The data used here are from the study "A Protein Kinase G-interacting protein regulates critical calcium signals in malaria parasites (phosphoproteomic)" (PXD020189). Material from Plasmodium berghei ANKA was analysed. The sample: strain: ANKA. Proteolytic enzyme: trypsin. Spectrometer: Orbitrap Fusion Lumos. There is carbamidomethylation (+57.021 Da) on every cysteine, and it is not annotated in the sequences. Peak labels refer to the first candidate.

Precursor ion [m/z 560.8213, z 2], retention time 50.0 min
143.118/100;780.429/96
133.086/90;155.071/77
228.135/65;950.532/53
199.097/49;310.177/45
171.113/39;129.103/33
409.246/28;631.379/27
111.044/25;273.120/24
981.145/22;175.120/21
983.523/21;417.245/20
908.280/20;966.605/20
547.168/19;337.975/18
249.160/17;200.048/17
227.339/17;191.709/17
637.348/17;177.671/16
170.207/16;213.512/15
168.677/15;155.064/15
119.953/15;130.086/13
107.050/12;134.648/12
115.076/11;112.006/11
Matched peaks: 129.103: y1-H2O, 130.086: y1-NH3, 143.118: a2, 171.113: b2, 228.135: b3, 273.120: int(SGQ), 310.177: y2, 409.246: y3, 780.429: y7, 950.532: y9
Top candidate: GLGLSGQVVYK, confident
Modified residues: none | Calculated monoisotopic mass: 1119.6288 Da | Precursor mass error: -0.7 ppm | Matched intensity: 43% | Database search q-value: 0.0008 | Source protein: aspartyl aminopeptidase (PBANKA_0833100, A0A509AL25) | Taxon: Plasmodium berghei | Precursor neutral mass: 1119.628 Da | Stretches of unproven order: G1-L2, S5-V8, Y10-K11